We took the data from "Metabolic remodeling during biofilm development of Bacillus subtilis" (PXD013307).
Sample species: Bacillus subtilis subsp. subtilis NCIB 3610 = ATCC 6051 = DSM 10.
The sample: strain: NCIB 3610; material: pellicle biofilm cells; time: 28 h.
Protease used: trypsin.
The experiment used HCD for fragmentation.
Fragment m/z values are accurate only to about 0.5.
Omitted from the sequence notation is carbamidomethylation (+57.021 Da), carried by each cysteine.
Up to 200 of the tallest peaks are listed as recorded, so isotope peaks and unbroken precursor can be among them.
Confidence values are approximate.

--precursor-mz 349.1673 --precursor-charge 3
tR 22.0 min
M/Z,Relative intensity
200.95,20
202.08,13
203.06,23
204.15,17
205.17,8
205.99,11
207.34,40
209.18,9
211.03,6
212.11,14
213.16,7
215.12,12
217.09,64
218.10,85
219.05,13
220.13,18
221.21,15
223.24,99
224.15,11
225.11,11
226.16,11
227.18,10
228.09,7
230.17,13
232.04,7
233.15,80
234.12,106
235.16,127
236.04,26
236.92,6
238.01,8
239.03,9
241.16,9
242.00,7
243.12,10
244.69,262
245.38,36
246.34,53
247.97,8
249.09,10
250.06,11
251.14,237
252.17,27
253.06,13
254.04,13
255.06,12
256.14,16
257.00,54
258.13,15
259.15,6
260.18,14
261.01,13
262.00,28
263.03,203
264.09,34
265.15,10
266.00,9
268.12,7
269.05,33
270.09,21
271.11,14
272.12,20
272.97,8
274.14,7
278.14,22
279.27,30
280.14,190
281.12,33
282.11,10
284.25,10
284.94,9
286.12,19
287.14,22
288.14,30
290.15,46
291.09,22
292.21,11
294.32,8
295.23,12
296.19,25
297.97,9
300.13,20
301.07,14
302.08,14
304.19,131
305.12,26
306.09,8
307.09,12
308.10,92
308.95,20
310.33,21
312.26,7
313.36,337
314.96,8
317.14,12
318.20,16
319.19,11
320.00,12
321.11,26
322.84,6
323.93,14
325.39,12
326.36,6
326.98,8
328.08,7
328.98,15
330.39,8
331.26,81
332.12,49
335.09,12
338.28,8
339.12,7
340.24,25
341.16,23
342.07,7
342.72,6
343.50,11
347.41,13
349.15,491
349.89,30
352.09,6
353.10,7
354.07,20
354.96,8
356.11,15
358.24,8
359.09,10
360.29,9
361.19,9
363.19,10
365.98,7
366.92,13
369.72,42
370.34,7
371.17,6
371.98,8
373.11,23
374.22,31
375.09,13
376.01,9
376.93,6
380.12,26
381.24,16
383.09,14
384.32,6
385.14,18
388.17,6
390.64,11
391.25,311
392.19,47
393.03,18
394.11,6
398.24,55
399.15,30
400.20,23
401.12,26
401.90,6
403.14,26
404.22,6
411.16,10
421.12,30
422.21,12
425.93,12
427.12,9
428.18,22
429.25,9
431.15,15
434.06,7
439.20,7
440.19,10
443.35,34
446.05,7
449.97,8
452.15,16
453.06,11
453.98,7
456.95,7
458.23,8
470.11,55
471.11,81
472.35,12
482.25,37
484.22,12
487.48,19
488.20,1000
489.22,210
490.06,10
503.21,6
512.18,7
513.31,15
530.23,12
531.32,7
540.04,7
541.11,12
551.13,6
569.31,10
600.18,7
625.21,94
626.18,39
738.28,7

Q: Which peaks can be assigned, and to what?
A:
mz,ion
304.19,y2
391.25,y3
488.20,y4
244.69,y4^2
625.21,y5
313.36,y5^2
369.72,y6^2
308.10,b2
421.12,b3
287.14,y2-NH3
403.14,b3-H2O
392.19,y3 13C
404.22,b3-H2O 13C
489.22,y4 13C
626.18,y5 13C

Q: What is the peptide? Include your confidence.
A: CFIHPSER (firm)

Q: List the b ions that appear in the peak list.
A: b2 and b3.

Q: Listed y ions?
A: y2, y3, y4, y5 and y6.

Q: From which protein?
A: Uncharacterized protein YitL (yitL, O06747), residues 192 to 199.